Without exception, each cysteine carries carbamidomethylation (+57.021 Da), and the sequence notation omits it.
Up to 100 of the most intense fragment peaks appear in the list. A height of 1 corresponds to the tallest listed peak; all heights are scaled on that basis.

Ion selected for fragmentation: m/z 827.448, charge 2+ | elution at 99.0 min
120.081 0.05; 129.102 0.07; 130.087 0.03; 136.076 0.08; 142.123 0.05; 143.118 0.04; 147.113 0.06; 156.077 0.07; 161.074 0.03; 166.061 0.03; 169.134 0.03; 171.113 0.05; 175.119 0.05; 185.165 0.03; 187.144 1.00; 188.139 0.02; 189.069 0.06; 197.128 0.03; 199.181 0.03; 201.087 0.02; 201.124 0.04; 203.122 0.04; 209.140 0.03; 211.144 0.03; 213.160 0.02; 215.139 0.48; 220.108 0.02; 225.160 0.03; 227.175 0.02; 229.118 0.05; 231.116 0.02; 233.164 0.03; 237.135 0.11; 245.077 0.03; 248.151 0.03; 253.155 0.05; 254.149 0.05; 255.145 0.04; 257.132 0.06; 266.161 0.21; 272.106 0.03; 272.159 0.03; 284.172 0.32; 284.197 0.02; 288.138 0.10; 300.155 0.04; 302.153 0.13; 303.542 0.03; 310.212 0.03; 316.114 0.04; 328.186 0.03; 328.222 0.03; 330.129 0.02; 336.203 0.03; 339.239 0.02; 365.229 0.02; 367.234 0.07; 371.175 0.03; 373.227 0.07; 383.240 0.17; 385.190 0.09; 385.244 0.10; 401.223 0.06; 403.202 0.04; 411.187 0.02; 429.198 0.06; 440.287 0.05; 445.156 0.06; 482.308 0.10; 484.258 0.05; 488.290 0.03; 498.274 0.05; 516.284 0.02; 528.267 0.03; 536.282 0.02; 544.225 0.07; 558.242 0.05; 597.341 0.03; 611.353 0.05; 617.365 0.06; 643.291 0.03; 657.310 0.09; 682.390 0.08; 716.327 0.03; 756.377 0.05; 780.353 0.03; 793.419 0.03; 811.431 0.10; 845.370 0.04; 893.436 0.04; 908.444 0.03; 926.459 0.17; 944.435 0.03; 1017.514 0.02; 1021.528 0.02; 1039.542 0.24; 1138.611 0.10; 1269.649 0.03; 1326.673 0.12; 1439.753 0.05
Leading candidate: TIIGMVLDEAEVVHK (0.99)
Modifications: none
Elemental formula: C73H124N18O23S
Intensity explained: 75%
Ions assigned: 187.144: a2, 215.139: b2, 284.172: y2, 1039.542: y9, 266.161: y2-H2O, 926.459: y8, 383.240: y3, 302.153: int IGM, 1326.673: y12, 237.135: int VH, 482.308: y4, 1138.611: y10, 385.244: b4, 288.138: int GMV, 811.431: y7, 682.390: y6, 129.102: y1-H2O, 367.234: b4-H2O, 445.156: int DEAE, 147.113: y1, 189.069: int GM, 429.198: int LDEA, 401.223: int IGMV, 171.113: int IG, 1439.753: y13, 498.274: b5-H2O, 229.118: int LD, 611.353: y5, 203.122: int MV-CO, 300.155: int AEV, 143.118: int IG-CO, 201.124: int LD-CO, 316.114: int DEA, 199.181: int II-CO, 130.087: y1-NH3, 185.165: int VL-CO, 245.077: int DE, 488.290: a5, 908.444: y8-H2O, 328.186: int VLD, 161.074: int GM-CO, 328.222: b3, 336.203: int VVH, 197.128: b2-H2O, 1269.649: y11, 597.341: b6-H2O, 310.212: b3-H2O, 209.140: int VH-CO, 793.419: y7-H2O, 516.284: b5, 213.160: int VL, 201.087: int EA, 330.129: int EAE, 227.175: int II, 1021.528: y9-H2O, 284.197: int IIG, 365.229: y3-H2O, 231.116: int MV

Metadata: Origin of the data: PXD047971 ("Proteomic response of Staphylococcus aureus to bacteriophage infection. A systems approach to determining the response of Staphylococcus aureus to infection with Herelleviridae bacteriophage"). The origin of the sample is Staphylococcus aureus. Conditions of this sample: strain: SA191REV (sequence type 239); material: cells; medium: LB. The peptides come from proteins digested with trypsin. Recorded on Q Exactive HF.